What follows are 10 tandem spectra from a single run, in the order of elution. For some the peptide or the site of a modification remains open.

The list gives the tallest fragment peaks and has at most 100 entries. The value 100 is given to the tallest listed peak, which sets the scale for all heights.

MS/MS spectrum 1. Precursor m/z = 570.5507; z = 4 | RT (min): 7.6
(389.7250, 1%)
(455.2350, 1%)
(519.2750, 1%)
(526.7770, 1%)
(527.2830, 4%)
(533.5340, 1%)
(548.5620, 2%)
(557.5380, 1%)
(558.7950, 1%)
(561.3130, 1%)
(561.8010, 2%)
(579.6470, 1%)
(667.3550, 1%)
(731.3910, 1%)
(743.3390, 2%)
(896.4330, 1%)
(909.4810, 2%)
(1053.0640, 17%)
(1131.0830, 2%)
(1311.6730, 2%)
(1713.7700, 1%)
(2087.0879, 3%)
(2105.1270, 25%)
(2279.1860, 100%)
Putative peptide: SSPGKREKDKEKDKEKRFS
ID confidence: 60%
Neutral mass: 2278.174 Da
Labelled peaks: 909.4810 = y7; 455.2350 = y7(2+); 519.2750 = y8(2+); 2105.1270 = y17; 1053.0640 = y17(2+); 731.3910 = y18(3+); 2087.0879 = y17-H2O; 2279.1860 = p; 561.3130 = int. EKRF

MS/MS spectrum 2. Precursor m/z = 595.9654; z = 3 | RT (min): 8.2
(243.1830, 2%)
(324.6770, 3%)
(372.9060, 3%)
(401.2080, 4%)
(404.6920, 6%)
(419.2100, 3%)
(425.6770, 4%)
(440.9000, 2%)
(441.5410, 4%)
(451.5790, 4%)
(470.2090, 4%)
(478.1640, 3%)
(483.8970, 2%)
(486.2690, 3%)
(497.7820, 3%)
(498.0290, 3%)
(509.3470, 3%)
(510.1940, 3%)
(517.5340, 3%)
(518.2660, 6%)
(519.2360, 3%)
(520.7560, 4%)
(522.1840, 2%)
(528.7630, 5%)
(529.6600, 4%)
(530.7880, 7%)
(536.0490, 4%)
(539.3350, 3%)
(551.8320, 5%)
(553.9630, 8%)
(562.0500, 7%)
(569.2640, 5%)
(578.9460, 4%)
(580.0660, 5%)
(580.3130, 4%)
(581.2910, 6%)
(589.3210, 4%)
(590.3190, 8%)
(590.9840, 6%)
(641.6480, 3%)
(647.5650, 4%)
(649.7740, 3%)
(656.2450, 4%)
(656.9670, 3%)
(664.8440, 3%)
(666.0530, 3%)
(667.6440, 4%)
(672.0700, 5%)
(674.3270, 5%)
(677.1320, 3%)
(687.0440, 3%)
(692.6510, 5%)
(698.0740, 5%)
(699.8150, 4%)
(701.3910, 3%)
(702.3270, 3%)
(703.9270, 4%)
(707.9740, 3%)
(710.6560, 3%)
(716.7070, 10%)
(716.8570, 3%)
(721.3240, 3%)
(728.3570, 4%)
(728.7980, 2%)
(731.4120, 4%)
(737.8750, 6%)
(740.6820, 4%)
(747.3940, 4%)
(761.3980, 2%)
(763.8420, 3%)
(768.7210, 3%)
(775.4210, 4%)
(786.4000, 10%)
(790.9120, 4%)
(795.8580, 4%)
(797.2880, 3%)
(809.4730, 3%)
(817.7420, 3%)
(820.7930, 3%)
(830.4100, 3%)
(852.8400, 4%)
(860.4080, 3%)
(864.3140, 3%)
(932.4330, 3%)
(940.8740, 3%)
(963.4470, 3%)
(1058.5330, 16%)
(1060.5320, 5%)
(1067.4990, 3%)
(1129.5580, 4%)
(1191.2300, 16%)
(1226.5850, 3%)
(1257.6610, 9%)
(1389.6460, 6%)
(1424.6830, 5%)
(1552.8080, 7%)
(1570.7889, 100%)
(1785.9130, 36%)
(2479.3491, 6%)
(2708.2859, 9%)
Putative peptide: SQPSEKAPEDKAAKGDK
ID confidence: 90%
Share of listed intensity explained: 25%
Neutral mass: 1784.874 Da
Order taken from the database: S1-Q2, P3-E5, P8-K11, A12-K17
Labelled peaks: 589.3210 = y6; 1058.5330 = y10; 1129.5580 = y11; 1257.6610 = y12; 1570.7889 = y15; 728.3570 = b7; 404.6920 = b8-NH3(2+)

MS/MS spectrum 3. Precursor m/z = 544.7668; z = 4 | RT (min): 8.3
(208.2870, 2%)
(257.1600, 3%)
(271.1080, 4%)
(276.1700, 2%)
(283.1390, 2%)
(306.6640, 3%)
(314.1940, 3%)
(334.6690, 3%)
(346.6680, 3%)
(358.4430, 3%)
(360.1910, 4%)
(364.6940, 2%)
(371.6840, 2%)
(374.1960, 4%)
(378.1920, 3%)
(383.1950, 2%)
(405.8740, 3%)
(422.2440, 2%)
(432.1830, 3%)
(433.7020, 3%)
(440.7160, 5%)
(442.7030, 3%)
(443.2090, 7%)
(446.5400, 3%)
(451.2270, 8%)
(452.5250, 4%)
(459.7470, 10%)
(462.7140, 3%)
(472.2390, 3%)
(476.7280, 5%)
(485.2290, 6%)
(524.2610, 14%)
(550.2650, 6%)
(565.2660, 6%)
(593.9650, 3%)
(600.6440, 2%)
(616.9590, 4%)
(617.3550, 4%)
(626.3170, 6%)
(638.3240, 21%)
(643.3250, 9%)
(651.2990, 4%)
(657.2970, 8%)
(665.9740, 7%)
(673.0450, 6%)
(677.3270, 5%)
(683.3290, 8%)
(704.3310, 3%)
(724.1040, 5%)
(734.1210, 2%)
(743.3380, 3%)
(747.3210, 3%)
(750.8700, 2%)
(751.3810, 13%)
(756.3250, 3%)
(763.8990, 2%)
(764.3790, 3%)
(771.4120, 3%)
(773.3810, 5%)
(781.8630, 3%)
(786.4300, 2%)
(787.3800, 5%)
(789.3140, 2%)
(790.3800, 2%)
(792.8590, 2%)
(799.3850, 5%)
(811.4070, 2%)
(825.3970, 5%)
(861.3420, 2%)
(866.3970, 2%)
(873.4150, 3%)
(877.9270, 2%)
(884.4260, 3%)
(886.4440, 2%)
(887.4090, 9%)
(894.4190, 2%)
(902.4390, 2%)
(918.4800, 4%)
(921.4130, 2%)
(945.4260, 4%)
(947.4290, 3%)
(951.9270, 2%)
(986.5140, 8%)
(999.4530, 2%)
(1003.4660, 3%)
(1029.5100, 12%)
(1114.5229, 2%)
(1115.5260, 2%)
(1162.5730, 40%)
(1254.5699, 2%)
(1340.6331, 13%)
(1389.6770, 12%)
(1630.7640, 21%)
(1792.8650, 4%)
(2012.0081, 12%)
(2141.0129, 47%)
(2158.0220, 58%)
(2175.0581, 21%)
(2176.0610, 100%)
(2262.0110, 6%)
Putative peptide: KQKGSEENLDETREQKEK
ID confidence: 90%
Share of listed intensity explained: 45%
Neutral mass: 2175.038 Da
Order taken from the database: K3-E7, T12-E17
Labelled peaks: 918.4800 = y7; 459.7470 = y7(2+); 524.2610 = y8(2+); 1162.5730 = y9; 638.3240 = y10(2+); 1389.6770 = y11; 683.3290 = y17(3+); 257.1600 = b2; 787.3800 = b7; 451.2270 = b8(2+); 565.2660 = b10(2+); 677.3270 = b17(3+); 643.3250 = y5-H2O; 1029.5100 = y8-H2O; 750.8700 = y12-H2O(2+); 751.3810 = y12-NH3(2+); 1630.7640 = y13-NH3; 887.4090 = y15-H2O(2+); 951.9270 = y16-NH3(2+); 884.4260 = b8-NH3; 442.7030 = b8-NH3(2+); 877.9270 = b15-H2O(2+); 2012.0081 = b17-H2O; 2176.0610 = p

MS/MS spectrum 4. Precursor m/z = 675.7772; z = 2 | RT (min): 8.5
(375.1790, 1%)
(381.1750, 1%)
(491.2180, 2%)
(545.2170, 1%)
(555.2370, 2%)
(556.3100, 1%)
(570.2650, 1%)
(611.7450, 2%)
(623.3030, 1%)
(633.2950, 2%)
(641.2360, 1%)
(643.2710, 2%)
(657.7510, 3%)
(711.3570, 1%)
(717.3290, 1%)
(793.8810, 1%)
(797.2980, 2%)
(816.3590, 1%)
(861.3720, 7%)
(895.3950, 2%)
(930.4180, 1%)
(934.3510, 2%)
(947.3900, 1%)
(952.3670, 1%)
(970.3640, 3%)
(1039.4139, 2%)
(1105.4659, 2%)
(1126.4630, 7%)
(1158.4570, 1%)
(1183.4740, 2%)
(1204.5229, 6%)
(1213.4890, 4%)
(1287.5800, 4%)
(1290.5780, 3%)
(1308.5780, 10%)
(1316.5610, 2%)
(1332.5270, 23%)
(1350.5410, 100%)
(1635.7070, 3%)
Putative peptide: HSSPEEESSPHQ
ID confidence: 90%
Share of listed intensity explained: 59%
Neutral mass: 1349.540 Da
Order taken from the database: P4-E7, P10-H11
Labelled peaks: 381.1750 = y3; 555.2370 = y5; 1039.4139 = y9; 1126.4630 = y10; 1213.4890 = y11; 970.3640 = b9; 1204.5229 = b11; 952.3670 = b9-H2O; 1350.5410 = p

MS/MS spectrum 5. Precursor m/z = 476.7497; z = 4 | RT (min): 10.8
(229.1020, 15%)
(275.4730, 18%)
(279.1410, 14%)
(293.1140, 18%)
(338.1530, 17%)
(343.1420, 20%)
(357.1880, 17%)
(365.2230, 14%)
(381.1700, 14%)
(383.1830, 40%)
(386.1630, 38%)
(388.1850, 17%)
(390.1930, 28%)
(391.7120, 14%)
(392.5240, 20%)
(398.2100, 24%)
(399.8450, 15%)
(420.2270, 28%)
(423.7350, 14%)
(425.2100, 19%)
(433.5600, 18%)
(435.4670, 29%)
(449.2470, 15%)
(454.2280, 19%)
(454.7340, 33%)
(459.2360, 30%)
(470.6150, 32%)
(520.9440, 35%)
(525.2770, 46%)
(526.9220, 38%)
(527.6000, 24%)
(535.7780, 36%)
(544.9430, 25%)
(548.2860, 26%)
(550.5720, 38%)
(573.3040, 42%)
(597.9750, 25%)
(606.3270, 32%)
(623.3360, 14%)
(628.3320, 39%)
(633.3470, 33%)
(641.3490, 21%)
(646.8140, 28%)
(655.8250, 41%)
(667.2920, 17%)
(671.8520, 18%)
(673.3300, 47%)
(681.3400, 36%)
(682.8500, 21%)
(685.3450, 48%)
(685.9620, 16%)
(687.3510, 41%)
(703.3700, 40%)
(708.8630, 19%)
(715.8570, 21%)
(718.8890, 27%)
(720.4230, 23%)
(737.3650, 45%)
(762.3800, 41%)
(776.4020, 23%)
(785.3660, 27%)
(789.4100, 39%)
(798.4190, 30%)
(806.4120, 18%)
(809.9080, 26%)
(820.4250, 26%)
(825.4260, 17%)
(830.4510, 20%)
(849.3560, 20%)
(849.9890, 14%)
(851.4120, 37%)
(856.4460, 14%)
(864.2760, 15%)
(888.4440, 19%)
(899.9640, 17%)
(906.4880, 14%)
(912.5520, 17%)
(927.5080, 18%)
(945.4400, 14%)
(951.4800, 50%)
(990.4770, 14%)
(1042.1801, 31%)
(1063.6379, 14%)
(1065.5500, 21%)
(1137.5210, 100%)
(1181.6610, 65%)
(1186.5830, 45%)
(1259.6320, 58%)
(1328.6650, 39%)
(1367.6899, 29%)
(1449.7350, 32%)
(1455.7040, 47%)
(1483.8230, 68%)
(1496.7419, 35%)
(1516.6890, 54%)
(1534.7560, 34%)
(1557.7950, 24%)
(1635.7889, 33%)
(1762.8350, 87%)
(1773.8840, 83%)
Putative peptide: RPDRNSLQMIREKSSS
ID confidence: 65%
Neutral mass: 1902.970 Da
Labelled peaks: 806.4120 = y7; 1065.5500 = y9; 633.3470 = y11(2+); 525.2770 = b4; 420.2270 = b7(2+); 606.3270 = b10(2+); 1367.6899 = b11; 1496.7419 = b12; 856.4460 = b14(2+); 899.9640 = b15(2+); 390.1930 = y4-H2O; 789.4100 = y7-NH3; 681.3400 = y12-H2O(2+)

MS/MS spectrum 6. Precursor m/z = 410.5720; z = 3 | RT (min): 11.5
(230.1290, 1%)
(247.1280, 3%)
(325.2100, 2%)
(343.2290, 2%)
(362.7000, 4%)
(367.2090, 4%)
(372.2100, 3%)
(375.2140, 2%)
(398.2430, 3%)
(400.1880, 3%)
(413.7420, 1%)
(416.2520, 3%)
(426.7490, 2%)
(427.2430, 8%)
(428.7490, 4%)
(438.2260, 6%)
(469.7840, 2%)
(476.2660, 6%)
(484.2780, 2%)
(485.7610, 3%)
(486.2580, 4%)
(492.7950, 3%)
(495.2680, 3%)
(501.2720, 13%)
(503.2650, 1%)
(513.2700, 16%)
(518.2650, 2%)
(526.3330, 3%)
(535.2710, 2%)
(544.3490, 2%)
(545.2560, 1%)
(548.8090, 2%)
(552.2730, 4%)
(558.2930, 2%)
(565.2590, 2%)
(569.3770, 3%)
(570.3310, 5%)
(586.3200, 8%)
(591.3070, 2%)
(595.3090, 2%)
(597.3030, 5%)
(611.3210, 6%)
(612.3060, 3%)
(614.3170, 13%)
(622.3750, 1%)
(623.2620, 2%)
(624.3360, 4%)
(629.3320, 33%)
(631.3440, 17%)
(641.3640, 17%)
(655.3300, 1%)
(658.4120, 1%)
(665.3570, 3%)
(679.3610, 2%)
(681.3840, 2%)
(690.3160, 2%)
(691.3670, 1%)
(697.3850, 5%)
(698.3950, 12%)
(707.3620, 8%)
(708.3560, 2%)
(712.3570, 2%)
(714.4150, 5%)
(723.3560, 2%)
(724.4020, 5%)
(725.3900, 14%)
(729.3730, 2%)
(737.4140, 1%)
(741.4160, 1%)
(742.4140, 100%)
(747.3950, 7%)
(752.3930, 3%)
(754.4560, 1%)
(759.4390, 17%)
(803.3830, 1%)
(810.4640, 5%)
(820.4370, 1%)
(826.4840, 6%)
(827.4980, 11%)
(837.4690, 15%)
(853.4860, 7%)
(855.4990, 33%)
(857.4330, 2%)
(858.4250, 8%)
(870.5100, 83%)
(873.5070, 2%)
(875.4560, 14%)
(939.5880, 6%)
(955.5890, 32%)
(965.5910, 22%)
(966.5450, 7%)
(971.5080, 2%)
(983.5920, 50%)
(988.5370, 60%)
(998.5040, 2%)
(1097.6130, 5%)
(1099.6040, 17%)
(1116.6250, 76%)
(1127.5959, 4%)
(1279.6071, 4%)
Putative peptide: IKLQRDTKID
ID confidence: 99%
Share of listed intensity explained: 46%
Neutral mass: 1228.694 Da
Order taken from the database: I9-D10
Labelled peaks: 247.1280 = y2; 375.2140 = y3; 476.2660 = y4; 591.3070 = y5; 747.3950 = y6; 875.4560 = y7; 438.2260 = y7(2+); 988.5370 = y8; 1116.6250 = y9; 754.4560 = b6; 855.4990 = b7; 983.5920 = b8; 230.1290 = y4-NH3(2+); 729.3730 = y6-H2O; 857.4330 = y7-H2O; 858.4250 = y7-NH3; 971.5080 = y8-NH3; 485.7610 = y8-H2O(2+); 486.2580 = y8-NH3(2+); 1099.6040 = y9-NH3; 737.4140 = b6-NH3; 837.4690 = b7-H2O; 965.5910 = b8-H2O; 966.5450 = b8-NH3; 827.4980 = a7; 955.5890 = a8; 343.2290 = int. TKI; 398.2430 = int. LQR; 400.1880 = int. QRD; 501.2720 = int. RDTK; 513.2700 = int. LQRD

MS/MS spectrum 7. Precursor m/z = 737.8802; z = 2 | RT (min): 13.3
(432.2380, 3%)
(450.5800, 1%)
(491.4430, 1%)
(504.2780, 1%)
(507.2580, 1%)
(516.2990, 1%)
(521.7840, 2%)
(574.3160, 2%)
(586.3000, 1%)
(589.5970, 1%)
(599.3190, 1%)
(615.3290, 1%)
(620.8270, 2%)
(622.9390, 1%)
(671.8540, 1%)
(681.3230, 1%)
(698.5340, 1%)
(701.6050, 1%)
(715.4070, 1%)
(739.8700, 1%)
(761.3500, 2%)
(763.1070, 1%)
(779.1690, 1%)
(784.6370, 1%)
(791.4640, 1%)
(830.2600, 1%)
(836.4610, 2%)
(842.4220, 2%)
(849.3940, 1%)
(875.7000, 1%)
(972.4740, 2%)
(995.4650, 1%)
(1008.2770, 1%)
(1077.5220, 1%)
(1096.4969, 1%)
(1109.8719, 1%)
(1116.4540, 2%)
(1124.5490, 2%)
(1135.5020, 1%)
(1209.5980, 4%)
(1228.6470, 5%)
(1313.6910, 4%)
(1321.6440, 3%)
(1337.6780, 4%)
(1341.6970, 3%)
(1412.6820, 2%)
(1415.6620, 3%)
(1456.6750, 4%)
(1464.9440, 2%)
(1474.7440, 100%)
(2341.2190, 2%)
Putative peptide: HKITSFEEAKGLD
ID confidence: 90%
Share of listed intensity explained: 68%
Neutral mass: 1473.746 Da
Order taken from the database: S5-F6
Labelled peaks: 432.2380 = y4; 761.3500 = y7; 995.4650 = y9; 1096.4969 = y10; 1209.5980 = y11; 1337.6780 = y12; 972.4740 = b8; 586.3000 = b10(2+); 1228.6470 = b11; 1341.6970 = b12; 1313.6910 = a12; 1474.7440 = p

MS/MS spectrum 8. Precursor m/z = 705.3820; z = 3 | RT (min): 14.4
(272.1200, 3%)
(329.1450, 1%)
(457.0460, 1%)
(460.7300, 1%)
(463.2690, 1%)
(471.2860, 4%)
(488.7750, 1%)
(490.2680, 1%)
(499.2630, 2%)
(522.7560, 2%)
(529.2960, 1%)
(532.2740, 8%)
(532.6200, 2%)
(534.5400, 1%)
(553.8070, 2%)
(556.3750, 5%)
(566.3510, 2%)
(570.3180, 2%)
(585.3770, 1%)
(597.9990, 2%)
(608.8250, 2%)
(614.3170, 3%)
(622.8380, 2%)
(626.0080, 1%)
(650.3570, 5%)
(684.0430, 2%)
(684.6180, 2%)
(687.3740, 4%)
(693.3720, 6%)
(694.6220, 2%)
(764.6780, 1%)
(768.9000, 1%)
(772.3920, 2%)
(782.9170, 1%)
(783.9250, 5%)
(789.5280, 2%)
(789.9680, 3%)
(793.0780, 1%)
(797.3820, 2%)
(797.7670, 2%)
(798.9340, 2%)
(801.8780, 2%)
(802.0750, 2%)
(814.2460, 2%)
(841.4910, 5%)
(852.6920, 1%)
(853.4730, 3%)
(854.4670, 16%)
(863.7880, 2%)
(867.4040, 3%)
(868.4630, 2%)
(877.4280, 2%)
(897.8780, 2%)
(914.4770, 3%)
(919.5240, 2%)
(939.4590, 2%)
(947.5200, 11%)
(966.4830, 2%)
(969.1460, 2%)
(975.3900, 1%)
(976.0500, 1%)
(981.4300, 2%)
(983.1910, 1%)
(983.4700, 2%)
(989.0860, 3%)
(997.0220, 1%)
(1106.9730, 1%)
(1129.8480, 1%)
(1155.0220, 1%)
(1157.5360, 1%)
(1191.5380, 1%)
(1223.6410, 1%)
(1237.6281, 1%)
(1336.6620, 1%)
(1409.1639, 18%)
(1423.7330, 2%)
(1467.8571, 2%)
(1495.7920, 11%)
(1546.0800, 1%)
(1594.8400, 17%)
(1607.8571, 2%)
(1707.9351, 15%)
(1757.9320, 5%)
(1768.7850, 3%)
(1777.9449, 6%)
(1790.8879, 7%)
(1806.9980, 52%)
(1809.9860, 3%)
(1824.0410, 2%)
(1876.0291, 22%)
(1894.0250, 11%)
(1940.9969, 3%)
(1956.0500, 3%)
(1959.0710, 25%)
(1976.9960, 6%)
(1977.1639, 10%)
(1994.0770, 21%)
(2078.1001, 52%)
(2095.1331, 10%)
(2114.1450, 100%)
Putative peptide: ASKAIIEKEYQPHVIVSTT
ID confidence: 99%
Share of listed intensity explained: 47%
Neutral mass: 2113.124 Da
Order taken from the database: A1-S2, A4-I5, I6-K8, E9-Q11, P12-H13
Labelled peaks: 853.4730 = y8; 914.4770 = y16(2+); 1956.0500 = y17; 471.2860 = b5; 841.4910 = b8; 1495.7920 = b13; 1594.8400 = b14; 1707.9351 = b15; 854.4670 = b15(2+); 1806.9980 = b16; 1894.0250 = b17; 947.5200 = b17(2+); 1809.9860 = y16-H2O; 566.3510 = b6-H2O; 622.8380 = b11-NH3(2+); 1876.0291 = b17-H2O; 2114.1450 = p

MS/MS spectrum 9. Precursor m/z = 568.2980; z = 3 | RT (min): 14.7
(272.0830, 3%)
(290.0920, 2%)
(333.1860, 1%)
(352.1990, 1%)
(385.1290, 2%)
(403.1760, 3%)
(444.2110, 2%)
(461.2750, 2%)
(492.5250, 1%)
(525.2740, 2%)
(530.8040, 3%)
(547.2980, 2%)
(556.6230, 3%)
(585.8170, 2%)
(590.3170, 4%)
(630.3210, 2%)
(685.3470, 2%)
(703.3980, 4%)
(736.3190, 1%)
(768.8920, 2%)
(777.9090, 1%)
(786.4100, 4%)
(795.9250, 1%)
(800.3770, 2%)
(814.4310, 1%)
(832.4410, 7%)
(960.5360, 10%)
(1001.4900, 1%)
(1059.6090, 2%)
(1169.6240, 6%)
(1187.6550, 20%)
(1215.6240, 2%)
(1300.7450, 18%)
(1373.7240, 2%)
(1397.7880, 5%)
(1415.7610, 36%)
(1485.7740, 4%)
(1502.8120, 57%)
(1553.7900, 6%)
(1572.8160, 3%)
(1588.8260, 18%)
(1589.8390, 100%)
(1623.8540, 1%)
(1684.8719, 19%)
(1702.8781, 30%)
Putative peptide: [Acetyl]-ASSDIQVKELEKRAS
ID confidence: 99%
Share of listed intensity explained: 80%
Neutral mass: 1701.872 Da
Order taken from the database: R13-S15
Labelled peaks: 333.1860 = y3; 461.2750 = y4; 590.3170 = y5; 703.3980 = y6; 352.1990 = y6(2+); 832.4410 = y7; 960.5360 = y8; 1059.6090 = y9; 1187.6550 = y10; 1300.7450 = y11; 1415.7610 = y12; 1502.8120 = y13; 1589.8390 = y14; 814.4310 = y7-H2O; 1169.6240 = y10-H2O; 585.8170 = y10-NH3(2+); 1485.7740 = y13-NH3; 1572.8160 = y14-NH3; 786.4100 = y14-H2O(2+); 385.1290 = b4-H2O; 1702.8781 = p; 272.0830 = int. SSD-H2O; 290.0920 = int. SSD; 403.1760 = int. SSDI

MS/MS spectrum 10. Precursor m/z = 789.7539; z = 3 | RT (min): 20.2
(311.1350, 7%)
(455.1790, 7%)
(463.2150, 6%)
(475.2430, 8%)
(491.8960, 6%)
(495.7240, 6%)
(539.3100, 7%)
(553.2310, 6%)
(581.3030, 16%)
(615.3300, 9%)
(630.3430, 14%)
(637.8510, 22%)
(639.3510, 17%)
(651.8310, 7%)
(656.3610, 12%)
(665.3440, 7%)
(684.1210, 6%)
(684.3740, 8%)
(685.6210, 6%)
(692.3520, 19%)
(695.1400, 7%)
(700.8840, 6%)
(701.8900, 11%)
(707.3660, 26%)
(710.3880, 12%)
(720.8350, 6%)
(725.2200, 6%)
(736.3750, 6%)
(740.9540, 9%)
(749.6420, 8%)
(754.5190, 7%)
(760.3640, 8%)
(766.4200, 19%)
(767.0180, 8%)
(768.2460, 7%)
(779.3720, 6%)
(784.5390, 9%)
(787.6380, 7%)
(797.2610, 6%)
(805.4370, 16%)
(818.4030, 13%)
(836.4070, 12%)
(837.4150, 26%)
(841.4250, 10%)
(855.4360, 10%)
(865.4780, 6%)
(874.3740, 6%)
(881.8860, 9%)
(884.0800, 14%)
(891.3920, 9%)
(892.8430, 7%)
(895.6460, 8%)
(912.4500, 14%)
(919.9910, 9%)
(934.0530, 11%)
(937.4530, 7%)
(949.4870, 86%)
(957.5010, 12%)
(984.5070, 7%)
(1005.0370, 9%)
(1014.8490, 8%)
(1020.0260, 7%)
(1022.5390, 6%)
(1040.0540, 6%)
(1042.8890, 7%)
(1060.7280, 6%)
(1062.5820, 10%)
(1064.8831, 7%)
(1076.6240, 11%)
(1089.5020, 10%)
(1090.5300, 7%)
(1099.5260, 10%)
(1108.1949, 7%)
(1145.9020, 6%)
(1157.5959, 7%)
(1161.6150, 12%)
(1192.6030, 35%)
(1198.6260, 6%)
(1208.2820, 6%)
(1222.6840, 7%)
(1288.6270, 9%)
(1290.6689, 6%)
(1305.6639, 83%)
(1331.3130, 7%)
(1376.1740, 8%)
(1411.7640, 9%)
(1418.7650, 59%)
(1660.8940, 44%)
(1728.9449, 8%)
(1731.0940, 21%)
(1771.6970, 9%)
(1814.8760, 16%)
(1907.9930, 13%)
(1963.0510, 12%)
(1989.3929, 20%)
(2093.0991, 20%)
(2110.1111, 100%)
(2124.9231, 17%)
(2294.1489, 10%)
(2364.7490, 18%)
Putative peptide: GSPQSKHLIEDLIIESSKFPAA
ID confidence: 90%
Share of listed intensity explained: 42%
Neutral mass: 2366.240 Da
Order taken from the database: G1-I9, S16-K18, P20-A22
Labelled peaks: 707.3660 = y7; 836.4070 = y8; 949.4870 = y9; 475.2430 = y9(2+); 1062.5820 = y10; 1290.6689 = y12; 710.3880 = y13(2+); 1192.6030 = b11; 1305.6639 = b12; 1418.7650 = b13; 766.4200 = b14(2+); 1660.8940 = b15; 1963.0510 = b18; 2110.1111 = b19; 818.4030 = b8-NH3; 1288.6270 = b12-NH3; 700.8840 = b13-H2O(2+); 865.4780 = b16-H2O(2+); 2093.0991 = b19-NH3

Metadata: Source species: Rattus norvegicus. The sample: material: striatal slice releasate; extract: C18 microbead capture. Enzyme: none (no digestion step). MS/MS acquired on timsTOF Pro 2.